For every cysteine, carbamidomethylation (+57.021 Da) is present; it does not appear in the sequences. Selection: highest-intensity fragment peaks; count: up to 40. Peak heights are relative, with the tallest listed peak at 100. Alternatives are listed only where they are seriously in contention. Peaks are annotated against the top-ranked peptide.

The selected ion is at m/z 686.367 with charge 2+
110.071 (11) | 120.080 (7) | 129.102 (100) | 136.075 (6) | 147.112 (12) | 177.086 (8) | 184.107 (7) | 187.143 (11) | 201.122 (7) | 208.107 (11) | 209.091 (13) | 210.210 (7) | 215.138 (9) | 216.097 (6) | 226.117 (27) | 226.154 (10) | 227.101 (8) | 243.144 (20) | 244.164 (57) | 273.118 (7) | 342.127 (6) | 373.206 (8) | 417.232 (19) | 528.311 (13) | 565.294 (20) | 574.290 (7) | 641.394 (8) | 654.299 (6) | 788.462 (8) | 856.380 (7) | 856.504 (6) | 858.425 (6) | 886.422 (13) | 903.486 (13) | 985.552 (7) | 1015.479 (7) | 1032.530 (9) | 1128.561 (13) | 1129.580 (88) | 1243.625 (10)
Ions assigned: 147.112 (y1 +K), 244.164 (y2 +P), 528.311 (y6), 641.394 (y7 +L), 788.462 (y8 +F), 903.486 (y9 +D), 1032.530 (y10 +E), 1129.580 (y11 +P), 565.294 (y11++), 1243.625 (y12 +N), 243.144 (b2 +KN), 1015.479 (b10), 1128.561 (b11 +L), 129.102 (y1-H2O), 226.154 (y2-H2O), 226.117 (b2-NH3), 209.091 (internal PE-H2O), 227.101 (internal PE), 342.127 (internal PED), 120.080 (immonium F)
Sequence: KNPEDFLGGGLPK
How sure: 99%
Calculated monoisotopic mass: 1370.7194 Da
Matched intensity: 73%
Observed mass: 1370.719 Da

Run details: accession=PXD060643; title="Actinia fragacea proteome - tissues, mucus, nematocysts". Derived from Actinia fragacea. The sample: extract: SDT buffer protein extract, trypsin digest. Protease: trypsin. Run on Q Exactive HF.